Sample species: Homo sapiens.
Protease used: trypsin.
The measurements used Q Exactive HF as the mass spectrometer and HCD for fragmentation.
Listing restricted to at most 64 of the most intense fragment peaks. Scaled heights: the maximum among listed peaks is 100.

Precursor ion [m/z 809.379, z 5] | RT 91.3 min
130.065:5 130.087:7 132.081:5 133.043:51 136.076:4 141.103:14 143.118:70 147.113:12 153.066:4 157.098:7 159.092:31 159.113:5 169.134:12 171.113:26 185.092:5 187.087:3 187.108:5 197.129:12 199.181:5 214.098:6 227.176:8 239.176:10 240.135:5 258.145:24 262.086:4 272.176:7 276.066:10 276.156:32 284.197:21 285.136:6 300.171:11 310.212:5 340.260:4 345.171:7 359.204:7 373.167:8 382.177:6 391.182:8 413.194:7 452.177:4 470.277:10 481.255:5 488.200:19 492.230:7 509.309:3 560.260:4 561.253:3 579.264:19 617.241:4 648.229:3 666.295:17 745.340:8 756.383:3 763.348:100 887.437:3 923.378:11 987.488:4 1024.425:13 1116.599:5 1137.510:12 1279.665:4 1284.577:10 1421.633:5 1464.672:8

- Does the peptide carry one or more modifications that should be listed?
  Yes. The peptide carries the following: carbamidomethylation on C18 and carbamidomethylation on C27.

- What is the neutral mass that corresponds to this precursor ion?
  (m/z − 1.00728) × 5 = 4041.859 Da.

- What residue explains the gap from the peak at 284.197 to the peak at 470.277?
  That is a gap of 186.080, so it matches tryptophan (W) (residue mass 186.079).

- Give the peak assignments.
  {"y1 +K": 147.113, "y2 +E": 276.156, "y3 +D": 391.182, "y4 +T": 492.230, "y5 +S": 579.264, "y6 +S": 666.295, "y7 +P": 763.348, "y7^2+": 382.177, "y8 +C(cam)": 923.378, "y9 +T": 1024.425, "y10 +L": 1137.510, "y11 +F": 1284.577, "y12 +H": 1421.633, "b2 +GL": 171.113, "b3 +I": 284.197, "b4 +W": 470.277, "b12": 1464.672, "b15^2+ +PVL": 887.437, "y1-NH3": 130.087, "y2-H2O": 258.145, "y5-H2O": 561.253, "y7-H2O": 745.340, "a2": 143.118, "int(PS-CO)": 157.098, "int(PV-CO)": 169.134, "int(PS)": 185.092, "int(PV)": 197.129, "int(LI-CO)": 199.181, "int(LI)": 227.176, "int(TC(cam))": 262.086, "int(IW-CO)": 272.176, "int(C(cam)D)": 276.066, "int(HF)": 285.136, "int(IW)": 300.171, "int(PVL)": 310.212, "int(WW-CO)": 345.171, "int(WW)": 373.167, "int(FQH)": 413.194, "int(PSSTD)": 488.200, "int(PVLAQ)": 509.309, "int(FQHF)": 560.260, "int(PSSTDE)": 617.241, "C(cam) immonium": 133.043, "W immonium": 159.092}

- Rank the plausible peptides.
  GLIWWMNHMASHPVLAQC(cam)DVFQHFLTC(cam)PSSTDEK (secure, 99%)

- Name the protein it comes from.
  Sorting nexin-18 (SNX18, Q96RF0), residues 355 to 388.

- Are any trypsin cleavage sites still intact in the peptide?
  No missed cleavages.

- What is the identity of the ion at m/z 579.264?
  mz=579.264; ion=y5; description=the last 5 residues (STDEK), charge 1+